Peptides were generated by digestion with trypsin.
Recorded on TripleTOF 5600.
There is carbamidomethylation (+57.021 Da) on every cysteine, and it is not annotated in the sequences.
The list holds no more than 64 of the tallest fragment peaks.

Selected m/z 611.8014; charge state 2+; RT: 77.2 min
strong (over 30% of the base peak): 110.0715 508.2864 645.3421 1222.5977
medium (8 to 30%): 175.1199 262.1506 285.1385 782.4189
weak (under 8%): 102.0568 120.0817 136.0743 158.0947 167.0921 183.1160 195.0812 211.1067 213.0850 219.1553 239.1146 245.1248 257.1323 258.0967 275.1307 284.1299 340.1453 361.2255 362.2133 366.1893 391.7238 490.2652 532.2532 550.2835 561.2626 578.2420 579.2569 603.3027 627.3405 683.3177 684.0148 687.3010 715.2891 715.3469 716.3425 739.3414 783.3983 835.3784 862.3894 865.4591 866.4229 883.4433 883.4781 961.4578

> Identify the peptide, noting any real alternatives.
[Gln->pyro-Glu]-QVETHHFVSR
Assignment confidence: 99%

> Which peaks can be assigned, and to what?
110.0715	imm(H)
120.0817	imm(F)
158.0947	y1-NH3
175.1199	y1
183.1160	a2
211.1067	b2
239.1146	internal-TH
245.1248	y2-NH3
262.1506	y2
340.1453	b3
361.2255	y3
508.2864	y4
627.3405	y5-H2O
645.3421	y5
782.4189	y6
862.3894	b7
865.4591	y7-H2O
866.4229	y7-NH3
883.4433	y7
961.4578	b8
1222.5977	precursor

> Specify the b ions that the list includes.
b2, b3, b7 and b8.

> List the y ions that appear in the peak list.
y1, y2, y3, y4, y5, y6 and y7.